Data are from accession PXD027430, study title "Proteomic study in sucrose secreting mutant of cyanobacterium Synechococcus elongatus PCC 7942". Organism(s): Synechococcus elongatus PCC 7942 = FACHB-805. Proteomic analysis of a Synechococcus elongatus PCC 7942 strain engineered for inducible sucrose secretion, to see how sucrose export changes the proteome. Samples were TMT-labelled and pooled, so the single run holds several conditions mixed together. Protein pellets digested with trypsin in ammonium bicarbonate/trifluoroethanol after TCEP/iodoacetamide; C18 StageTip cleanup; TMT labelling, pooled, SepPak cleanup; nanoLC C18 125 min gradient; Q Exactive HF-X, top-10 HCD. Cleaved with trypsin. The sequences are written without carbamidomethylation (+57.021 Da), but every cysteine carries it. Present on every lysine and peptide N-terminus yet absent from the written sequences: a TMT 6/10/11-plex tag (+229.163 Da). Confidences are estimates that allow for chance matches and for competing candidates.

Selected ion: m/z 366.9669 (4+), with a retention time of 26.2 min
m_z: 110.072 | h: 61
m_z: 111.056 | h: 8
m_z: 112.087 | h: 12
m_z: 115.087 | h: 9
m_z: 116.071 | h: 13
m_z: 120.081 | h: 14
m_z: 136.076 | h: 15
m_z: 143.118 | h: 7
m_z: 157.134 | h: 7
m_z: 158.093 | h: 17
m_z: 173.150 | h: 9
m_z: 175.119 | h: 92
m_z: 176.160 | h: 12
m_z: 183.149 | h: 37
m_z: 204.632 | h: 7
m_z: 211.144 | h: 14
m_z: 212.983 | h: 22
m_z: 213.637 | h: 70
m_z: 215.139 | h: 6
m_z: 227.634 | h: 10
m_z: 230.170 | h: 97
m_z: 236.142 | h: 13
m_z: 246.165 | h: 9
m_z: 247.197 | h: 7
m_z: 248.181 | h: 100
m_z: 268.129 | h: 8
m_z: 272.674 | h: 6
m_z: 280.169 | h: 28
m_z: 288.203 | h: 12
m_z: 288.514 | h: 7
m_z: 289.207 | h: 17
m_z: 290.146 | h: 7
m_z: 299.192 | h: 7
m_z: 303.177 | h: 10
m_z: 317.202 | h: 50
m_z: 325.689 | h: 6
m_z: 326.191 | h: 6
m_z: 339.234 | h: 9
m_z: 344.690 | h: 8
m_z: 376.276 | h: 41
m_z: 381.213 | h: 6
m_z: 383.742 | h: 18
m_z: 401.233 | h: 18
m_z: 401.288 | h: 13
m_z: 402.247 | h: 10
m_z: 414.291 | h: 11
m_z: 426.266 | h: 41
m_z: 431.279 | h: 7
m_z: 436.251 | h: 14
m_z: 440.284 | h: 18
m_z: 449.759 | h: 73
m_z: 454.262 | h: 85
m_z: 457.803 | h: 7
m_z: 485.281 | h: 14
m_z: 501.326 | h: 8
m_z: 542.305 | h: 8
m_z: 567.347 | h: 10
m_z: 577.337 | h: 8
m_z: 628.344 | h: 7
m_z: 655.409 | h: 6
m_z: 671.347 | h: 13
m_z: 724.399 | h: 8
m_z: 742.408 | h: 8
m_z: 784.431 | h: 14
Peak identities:
175.119 → y(1) +R
290.146 → y(2) +D
280.169 → y(4)++ +LR
344.690 → y(5)++ +E
401.233 → y(6)++ +L
449.759 → y(7)++ +P
317.202 → b(1) +S
454.262 → b(2) +H
227.634 → b(2)++
567.347 → b(3) +L
158.093 → y(1)-NH3
542.305 → y(4)-NH3
671.347 → y(5)-NH3
784.431 → y(6)-NH3
436.251 → b(2)-H2O
289.207 → a(1)
426.266 → a(2)
183.149 → internal LP-CO
211.144 → internal LP
724.399 → internal PLELRD
110.072 → H immonium
112.087 → R-NH3 immonium
230.170 → cleaved tag
Match: SHLPLELRDR
Conf.: 0.99
PTMs: only the fixed ones; Molecular formula: C61[13C]4H110N19[15N]O18; Theoretical neutral mass: 1463.8412 Da; Share of listed intensity explained: 56%; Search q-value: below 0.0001; Measured neutral mass: 1463.838 Da